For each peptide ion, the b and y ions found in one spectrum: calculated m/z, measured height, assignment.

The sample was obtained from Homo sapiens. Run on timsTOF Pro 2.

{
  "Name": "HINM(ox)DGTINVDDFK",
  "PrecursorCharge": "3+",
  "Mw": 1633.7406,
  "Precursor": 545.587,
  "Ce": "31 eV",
  "mz": [251.150, 365.193, 393.166, 409.208, 512.229, 524.235, 623.304, 627.255, 671.291, 684.277, 737.346, 785.325, 850.430, 898.409, 951.478, 1012.452],
  "rel": [28, 19, 26, 14, 17, 62, 27, 26, 16, 14, 100, 16, 21, 9, 15, 9],
  "ion": ["b2", "b3", "b7++", "y3", "b4", "y4", "y5", "b5", "b12++", "b6", "y6", "b7", "y7", "b8", "y8", "b9"]
}

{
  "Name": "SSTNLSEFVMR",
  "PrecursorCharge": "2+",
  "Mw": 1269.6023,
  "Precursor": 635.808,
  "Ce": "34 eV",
  "mz": [306.159, 390.162, 405.228, 503.246, 552.296, 590.278, 681.339, 768.371, 881.455, 995.498, 1096.546],
  "rel": [48, 25, 81, 34, 100, 67, 99, 87, 44, 32, 27],
  "ion": ["y2", "b4", "y3", "b5", "y4", "b6", "y5", "y6", "y7", "y8", "y9"]
}

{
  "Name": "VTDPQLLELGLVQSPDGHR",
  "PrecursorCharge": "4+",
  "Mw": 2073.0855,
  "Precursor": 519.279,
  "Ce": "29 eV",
  "mz": [316.150, 369.199, 448.223, 533.275, 541.262, 581.279, 589.817, 654.339, 654.346, 668.311, 767.423, 767.430, 796.370, 895.438, 896.472, 1008.522, 1065.544],
  "rel": [32, 37, 68, 53, 60, 56, 100, 92, 82, 58, 43, 33, 52, 36, 42, 37, 21],
  "ion": ["b3", "y3", "y8++", "y10++", "b5", "y5", "y11++", "y12++", "b6", "y6", "y14++", "b7", "y7", "y8", "b8", "y9", "y10"]
}